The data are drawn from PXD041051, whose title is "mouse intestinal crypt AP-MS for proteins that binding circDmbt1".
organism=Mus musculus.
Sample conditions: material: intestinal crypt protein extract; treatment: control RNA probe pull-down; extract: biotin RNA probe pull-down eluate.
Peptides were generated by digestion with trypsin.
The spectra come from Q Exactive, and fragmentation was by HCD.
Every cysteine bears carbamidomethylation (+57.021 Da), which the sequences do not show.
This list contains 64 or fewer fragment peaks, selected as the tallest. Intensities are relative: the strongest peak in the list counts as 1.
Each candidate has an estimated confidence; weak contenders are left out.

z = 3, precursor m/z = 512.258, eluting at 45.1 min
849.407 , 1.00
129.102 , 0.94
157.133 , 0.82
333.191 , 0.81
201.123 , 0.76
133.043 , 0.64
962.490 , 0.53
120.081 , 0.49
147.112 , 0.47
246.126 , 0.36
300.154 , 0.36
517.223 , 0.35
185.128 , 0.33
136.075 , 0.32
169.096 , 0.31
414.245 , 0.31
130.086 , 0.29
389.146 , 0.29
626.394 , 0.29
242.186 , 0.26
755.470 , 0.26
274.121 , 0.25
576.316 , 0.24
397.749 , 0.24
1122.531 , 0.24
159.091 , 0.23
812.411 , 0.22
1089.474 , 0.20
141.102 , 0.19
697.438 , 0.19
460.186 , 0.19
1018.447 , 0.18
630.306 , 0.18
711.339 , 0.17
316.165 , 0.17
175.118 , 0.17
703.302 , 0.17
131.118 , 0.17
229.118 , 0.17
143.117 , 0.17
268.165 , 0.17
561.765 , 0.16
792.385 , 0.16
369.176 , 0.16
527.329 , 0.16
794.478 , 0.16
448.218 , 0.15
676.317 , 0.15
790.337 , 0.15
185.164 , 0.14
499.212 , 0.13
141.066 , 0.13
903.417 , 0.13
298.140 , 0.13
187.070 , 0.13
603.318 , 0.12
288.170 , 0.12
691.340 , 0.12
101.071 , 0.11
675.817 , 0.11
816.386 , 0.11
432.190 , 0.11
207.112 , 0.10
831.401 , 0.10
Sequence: IADLCLGTDKDWK - 99%
Mods: only the fixed ones | Chemical formula: C67H107N17O22S | Protein: Unconventional myosin-VIIb (Myo7b, Q99MZ6) | Location: 727-739 | Organism: Mus musculus | Neutral mass: 1533.752 Da | Termini: one end was not made by the enzyme | Stretches of unproven order: none
Marked peaks:
y1-H2O	129.10
y1-NH3	130.09
imm(C(cam))	133.04
y1	147.11
a2	157.13
imm(W)	159.09
b2	185.13
b3	300.15
y2-NH3	316.17
y2	333.19
internal DLC	389.15
internal CLGT	432.19
y3	448.22
internal ADLC	460.19
y9 2+	561.77
y4	576.32
y11 2+	675.82
y11 2+ 13C	676.32
y5	691.34
y12 2+	711.34
y6	792.39
y7-H2O	831.40
y7	849.41
y8	962.49
y9	1122.53